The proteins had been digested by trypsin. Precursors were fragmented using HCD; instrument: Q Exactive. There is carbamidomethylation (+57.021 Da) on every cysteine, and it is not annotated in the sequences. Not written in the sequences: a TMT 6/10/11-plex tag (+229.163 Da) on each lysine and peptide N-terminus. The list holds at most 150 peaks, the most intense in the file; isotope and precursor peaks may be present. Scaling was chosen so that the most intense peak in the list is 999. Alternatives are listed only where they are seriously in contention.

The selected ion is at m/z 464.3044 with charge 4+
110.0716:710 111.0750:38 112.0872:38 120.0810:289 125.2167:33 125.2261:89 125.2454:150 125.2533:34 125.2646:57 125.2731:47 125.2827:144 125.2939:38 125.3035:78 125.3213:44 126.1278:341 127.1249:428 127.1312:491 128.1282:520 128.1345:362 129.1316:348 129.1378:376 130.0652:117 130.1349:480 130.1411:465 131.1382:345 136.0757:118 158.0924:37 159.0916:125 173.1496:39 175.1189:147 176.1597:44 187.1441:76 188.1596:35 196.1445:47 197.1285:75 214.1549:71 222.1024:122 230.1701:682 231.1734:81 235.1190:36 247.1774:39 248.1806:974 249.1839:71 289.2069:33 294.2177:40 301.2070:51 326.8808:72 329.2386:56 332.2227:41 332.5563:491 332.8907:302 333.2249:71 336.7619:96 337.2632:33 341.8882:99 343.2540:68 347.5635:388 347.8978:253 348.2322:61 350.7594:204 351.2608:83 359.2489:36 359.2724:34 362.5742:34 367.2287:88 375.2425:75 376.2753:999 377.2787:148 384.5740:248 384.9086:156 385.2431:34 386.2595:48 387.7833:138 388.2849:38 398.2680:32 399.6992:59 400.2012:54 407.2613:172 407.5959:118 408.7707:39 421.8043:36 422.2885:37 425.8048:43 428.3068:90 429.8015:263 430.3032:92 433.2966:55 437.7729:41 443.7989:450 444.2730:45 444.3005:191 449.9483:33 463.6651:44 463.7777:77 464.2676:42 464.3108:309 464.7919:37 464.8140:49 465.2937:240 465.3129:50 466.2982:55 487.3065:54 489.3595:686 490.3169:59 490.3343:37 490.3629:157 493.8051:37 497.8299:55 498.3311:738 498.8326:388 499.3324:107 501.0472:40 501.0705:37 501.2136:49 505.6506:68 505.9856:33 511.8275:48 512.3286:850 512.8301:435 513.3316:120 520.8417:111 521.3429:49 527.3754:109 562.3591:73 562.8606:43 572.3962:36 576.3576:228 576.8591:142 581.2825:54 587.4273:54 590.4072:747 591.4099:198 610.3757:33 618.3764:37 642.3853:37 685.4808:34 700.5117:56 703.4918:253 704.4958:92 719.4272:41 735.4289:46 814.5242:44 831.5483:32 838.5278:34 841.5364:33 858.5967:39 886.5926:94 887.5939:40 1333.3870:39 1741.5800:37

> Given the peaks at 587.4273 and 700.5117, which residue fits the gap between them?
For a gap of 113.0844, the match is leucine or isoleucine (L/I), with residue mass 113.0841.

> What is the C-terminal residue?
Lysine, K.

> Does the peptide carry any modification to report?
No, none.

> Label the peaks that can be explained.
376.2753: y1, 489.3595: y2, 590.4072: y3, 703.4918: y4, 831.5483: y5, 587.4273: b1, 294.2177: b1 2+, 700.5117: b2, 350.7594: b2 2+, 886.5926: b3, 443.7989: b3 2+, 512.3286: b4 2+, 341.8882: b4 3+, 576.3576: b5 2+, 384.5740: b5 3+, 359.2489: y1-NH3, 572.3962: y3-H2O, 685.4808: y4-H2O, 814.5242: y5-NH3, 858.5967: a3, 110.0716: immonium H, 159.0916: immonium W, 230.1701: whole tag, 126.1278: reporter ion, 127.1249: reporter ion, 127.1312: reporter ion, 128.1282: reporter ion, 128.1345: reporter ion, 129.1316: reporter ion, 129.1378: reporter ion, 130.1349: reporter ion, 130.1411: reporter ion, 131.1382: reporter ion, 111.0750: immonium H iso1, 231.1734: whole tag iso1, 351.2608: b2 2+ iso1, 377.2787: y1 iso1, 384.9086: b5 3+ iso1, 385.2431: b5 3+ iso2, 444.3005: b3 2+ iso1, 490.3629: y2 iso1, 512.8301: b4 2+ iso1, 513.3316: b4 2+ iso2, 576.8591: b5 2+ iso1, 591.4099: y3 iso1, 704.4958: y4 iso1, 887.5939: b3 iso1

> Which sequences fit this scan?
KLWHQLTLK (confidence 0.99)

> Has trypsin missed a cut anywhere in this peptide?
Cleavage did not occur after K1; the total is 1.

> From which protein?
26S proteasome non-ATPase regulatory subunit 13 (psmd13, A0A8C4Z8B4), residues 52 to 60.

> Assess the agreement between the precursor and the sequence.
The calculated value is m/z 464.3038, and the resulting error is +1.4 ppm.